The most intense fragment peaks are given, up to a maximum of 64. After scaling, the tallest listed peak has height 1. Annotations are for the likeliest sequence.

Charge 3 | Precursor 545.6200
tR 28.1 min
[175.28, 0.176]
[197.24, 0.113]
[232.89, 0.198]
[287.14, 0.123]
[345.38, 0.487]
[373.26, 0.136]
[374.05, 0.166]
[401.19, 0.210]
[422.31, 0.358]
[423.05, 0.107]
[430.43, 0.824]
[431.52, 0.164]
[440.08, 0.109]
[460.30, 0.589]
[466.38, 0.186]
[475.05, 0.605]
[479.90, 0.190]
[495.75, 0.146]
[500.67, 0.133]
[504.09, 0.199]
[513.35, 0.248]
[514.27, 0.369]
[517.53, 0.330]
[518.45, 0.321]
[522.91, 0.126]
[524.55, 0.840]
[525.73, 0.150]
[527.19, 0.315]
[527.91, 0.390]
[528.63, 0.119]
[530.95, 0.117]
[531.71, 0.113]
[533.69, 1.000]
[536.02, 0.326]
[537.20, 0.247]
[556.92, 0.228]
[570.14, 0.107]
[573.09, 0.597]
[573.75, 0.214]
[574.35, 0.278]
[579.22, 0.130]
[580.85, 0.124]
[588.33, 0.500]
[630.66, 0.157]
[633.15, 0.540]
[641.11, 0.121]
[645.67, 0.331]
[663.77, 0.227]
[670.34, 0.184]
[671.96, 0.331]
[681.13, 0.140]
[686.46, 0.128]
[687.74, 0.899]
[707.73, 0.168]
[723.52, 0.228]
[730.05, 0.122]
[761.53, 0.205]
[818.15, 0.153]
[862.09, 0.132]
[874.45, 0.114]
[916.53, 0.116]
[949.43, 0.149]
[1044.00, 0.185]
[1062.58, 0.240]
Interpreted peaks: 687.74 y12++ | 475.05 b8++ | 573.09 y5 | 460.30 y4 | 633.15 b5 | 588.33 b10++ | 345.38 y3 | 645.67 b11++ | 1062.58 b9 | 761.53 b6 | 504.09 b4 | 466.38 b8-H2O++ | 175.28 y1 | 949.43 b8 | 686.46 y6 | 522.91 b9-H2O++ | 874.45 y8
Interpretation: M[Oxidation]LNEEKTSLLDAVR (prob. 99%)
Mods: oxidation on M1 | Chemical formula: C68H119N19O25S | Calculated monoisotopic mass: 1633.8345 Da | Error: +2.2 ppm | Source protein: Fe-S cluster assembly protein SufD (C8U37_1127, A0A2T5IIV9) | Location: 1-14 | Species: Trichococcus patagoniensis | Observed mass: 1633.838 Da

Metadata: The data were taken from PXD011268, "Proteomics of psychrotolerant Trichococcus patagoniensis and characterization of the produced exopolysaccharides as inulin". Derived from Trichococcus patagoniensis. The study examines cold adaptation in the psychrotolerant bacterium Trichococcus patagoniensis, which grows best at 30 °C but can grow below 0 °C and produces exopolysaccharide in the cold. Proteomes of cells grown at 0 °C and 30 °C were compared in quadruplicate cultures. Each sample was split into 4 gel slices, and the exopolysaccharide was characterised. Conditions of this sample: strain: DSM 18806T; material: cells; treatment: growth at 30 °C; extract: French press lysate, in-gel tryptic digest; fraction: gel slice b. Enzymatic digestion was performed using trypsin. The fragmentation method was CID, and the measurements were made on LTQ Orbitrap. Fragment masses are of low resolution, good to about 0.5 m/z.